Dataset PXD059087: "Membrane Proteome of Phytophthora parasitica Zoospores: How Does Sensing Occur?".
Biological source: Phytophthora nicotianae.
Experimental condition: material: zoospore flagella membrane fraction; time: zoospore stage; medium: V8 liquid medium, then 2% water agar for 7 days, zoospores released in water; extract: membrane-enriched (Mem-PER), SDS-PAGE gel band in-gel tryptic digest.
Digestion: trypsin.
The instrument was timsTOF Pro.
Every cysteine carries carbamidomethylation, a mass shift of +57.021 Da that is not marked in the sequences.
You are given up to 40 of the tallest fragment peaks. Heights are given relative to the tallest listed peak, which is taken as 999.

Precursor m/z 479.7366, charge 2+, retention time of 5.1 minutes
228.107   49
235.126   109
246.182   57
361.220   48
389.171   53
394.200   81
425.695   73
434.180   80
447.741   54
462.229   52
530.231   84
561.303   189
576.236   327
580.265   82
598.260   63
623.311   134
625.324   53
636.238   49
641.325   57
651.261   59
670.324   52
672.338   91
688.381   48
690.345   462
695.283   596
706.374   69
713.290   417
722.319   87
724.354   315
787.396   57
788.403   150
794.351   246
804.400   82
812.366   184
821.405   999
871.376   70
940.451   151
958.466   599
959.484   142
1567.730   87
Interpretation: HPTFDDVK
Est. probability: 0.99
Precursor error: +3.2 ppm
Measured neutral mass: 957.459 Da
Residues whose order the peaks leave open: F4-D5
Ions assigned:
mz,ion
246.182,y2+
576.236,internal PTFDD
598.260,b5+
623.311,y5+
695.283,b6-H2O+
713.290,b6+
724.354,y6+
794.351,b7-H2O+
812.366,b7+
821.405,y7+
958.466,parent+